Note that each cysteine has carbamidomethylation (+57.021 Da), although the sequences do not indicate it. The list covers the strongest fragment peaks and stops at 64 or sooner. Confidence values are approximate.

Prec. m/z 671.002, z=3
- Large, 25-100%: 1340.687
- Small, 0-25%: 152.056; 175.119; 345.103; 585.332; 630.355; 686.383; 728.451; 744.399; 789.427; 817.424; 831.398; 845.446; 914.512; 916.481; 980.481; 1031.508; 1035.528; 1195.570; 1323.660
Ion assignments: y1 +R (175.12); y5 (630.36); y6 +N (744.40); y7 +T (845.45); y8 +A (916.48); y9 +N(deam) (1031.51); b5 (585.33); b6 +T (686.38); b7 +M (817.42); b8 +Y (980.48); a7 (789.43)
Candidates, best first: {"TRIVDTMYN(deam)ATNNELVR": "very high, 99%"}
Molecular formula: C84H139N25O30S
Calculated monoisotopic mass: 2009.9840 Da
Intensity explained: 21%
Cleavages seen: 9 of 16
Protein: Small ribosomal subunit protein eS8 (rps-8, P48156)
Position in protein: 76-92
Residues the ladder does not order: T1-D5, N13-V16

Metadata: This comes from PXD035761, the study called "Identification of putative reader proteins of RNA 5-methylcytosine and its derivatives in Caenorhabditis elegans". Organism(s): Caenorhabditis elegans. Sample conditions: material: whole worm lysate, RNA bait pulldown; time: gravid adult; medium: NGM plates with E. coli HB101. Proteolysis: trypsin. The measurements were made on Q Exactive. Note that fragments of known charge are reported as if singly charged.